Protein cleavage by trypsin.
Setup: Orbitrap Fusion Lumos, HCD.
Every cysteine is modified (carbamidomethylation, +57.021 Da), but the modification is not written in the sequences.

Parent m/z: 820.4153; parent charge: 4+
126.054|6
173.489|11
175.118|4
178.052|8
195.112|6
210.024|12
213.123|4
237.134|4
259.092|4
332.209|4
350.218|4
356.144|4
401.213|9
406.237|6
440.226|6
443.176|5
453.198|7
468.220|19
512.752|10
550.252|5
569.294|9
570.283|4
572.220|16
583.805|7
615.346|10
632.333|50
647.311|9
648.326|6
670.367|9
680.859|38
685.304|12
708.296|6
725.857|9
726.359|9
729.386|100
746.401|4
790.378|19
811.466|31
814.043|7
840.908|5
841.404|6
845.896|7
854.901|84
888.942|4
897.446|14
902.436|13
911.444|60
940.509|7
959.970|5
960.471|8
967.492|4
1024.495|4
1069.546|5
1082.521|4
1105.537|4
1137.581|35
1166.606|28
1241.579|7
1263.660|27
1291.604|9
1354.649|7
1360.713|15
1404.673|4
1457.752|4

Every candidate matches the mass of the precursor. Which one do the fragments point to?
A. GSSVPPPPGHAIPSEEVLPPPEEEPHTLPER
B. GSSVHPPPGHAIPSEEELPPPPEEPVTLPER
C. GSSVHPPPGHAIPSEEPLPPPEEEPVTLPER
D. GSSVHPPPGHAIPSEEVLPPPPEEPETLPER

GSSVHPPPGHAIPSEEELPPPPEEPVTLPER, choice B. Matching b and y ions: 3 for A, 26 for B, 16 for C and 11 for D.

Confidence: firm, 99%
Labelled peaks: [(175.118, "y1"), (195.112, "int(PP)"), (237.134, "int(VH)"), (259.092, "int(EE)"), (356.144, "int(PEE)"), (401.213, "y3"), (406.237, "y7^2"), (440.226, "a5"), (443.176, "int(PSEE)"), (453.198, "int(PPEE)"), (468.220, "b5"), (512.752, "b11^2"), (550.252, "int(PPPEE)"), (569.294, "b12^2"), (572.220, "int(PSEEE)"), (583.805, "y10^2"), (615.346, "y5"), (632.333, "y11^2"), (680.859, "y12^2"), (685.304, "int(PSEEEL)"), (725.857, "b15^2"), (726.359, "b15^2 iso1"), (729.386, "y13^2"), (790.378, "b16^2"), (811.466, "y7"), (845.896, "b17-18^2"), (854.901, "b17^2"), (902.436, "b18-18^2"), (911.444, "b18^2"), (940.509, "y8"), (959.970, "b19^2"), (960.471, "b19^2 iso1"), (1024.495, "b11"), (1069.546, "y9"), (1105.537, "b22^2"), (1137.581, "b12"), (1166.606, "y10"), (1263.660, "y11"), (1360.713, "y12"), (1457.752, "y13")]